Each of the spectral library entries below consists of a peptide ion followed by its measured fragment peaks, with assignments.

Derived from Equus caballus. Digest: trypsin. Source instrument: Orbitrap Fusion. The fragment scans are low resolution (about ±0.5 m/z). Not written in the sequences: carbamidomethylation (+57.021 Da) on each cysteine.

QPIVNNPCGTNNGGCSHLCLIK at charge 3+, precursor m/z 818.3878
<p m="393.30" h="45"/> <p m="421.30" h="51"/> <p m="496.99" h="110"/> <p m="533.36" h="62"/>(y4)
<p m="575.40" h="49"/> <p m="599.83" h="46"/> <p m="604.53" h="184"/> <p m="611.27" h="49"/>
<p m="629.87" h="67"/> <p m="632.38" h="51"/> <p m="646.56" h="49"/> <p m="649.44" h="130"/>
<p m="650.46" h="47"/> <p m="652.37" h="61"/> <p m="672.46" h="60"/> <p m="686.78" h="58"/>
<p m="687.67" h="51"/> <p m="699.13" h="46"/> <p m="700.40" h="57"/> <p m="706.00" h="153"/>(y19+++)
<p m="713.35" h="58"/> <p m="723.53" h="55"/> <p m="732.38" h="101"/> <p m="737.26" h="54"/>
<p m="738.06" h="72"/> <p m="743.72" h="132"/>(y20+++) <p m="745.61" h="63"/> <p m="754.56" h="50"/>
<p m="757.63" h="46"/> <p m="758.45" h="73"/> <p m="762.62" h="50"/> <p m="765.71" h="75"/>
<p m="766.49" h="85"/> <p m="770.23" h="66"/> <p m="773.22" h="72"/> <p m="774.45" h="188"/>
<p m="775.53" h="44"/> <p m="776.50" h="56"/> <p m="777.66" h="45"/> <p m="781.79" h="63"/>
<p m="782.62" h="53"/> <p m="783.40" h="111"/>(y6) <p m="785.20" h="47"/> <p m="786.09" h="83"/>
<p m="787.08" h="94"/> <p m="789.33" h="64"/> <p m="791.73" h="70"/> <p m="792.73" h="81"/>(b15++)
<p m="794.15" h="44"/> <p m="796.08" h="131"/> <p m="797.21" h="93"/> <p m="798.24" h="89"/>
<p m="800.40" h="366"/> <p m="801.34" h="437"/> <p m="802.40" h="94"/> <p m="805.78" h="115"/>
<p m="807.01" h="999"/> <p m="807.87" h="170"/> <p m="808.83" h="114"/> <p m="809.67" h="190"/>
<p m="812.48" h="355"/>(prec-H2O+++) <p m="853.38" h="47"/> <p m="879.23" h="62"/> <p m="884.56" h="54"/>
<p m="886.88" h="82"/> <p m="889.66" h="43"/> <p m="891.28" h="47"/> <p m="892.21" h="46"/>
<p m="894.69" h="699"/>(y16++) <p m="895.60" h="234"/> <p m="901.71" h="53"/> <p m="904.39" h="47"/>
<p m="906.07" h="70"/> <p m="909.28" h="46"/> <p m="915.47" h="53"/> <p m="918.75" h="64"/>
<p m="923.22" h="91"/> <p m="935.13" h="54"/> <p m="943.54" h="64"/> <p m="947.52" h="48"/>
<p m="951.76" h="286"/>(y17++) <p m="952.64" h="176"/> <p m="980.32" h="47"/> <p m="988.41" h="86"/>
<p m="992.58" h="188"/> <p m="993.45" h="50"/> <p m="999.82" h="63"/> <p m="1000.55" h="50"/>
<p m="1008.72" h="400"/>(y18++) <p m="1009.68" h="70"/> <p m="1015.20" h="50"/> <p m="1047.75" h="52"/>
<p m="1058.24" h="102"/>(y19++) <p m="1059.29" h="52"/> <p m="1064.61" h="55"/> <p m="1088.69" h="55"/>
<p m="1114.79" h="86"/>(y20++) <p m="1145.28" h="189"/> <p m="1146.10" h="122"/> <p m="1150.92" h="59"/>
Confidence in the match: 0.99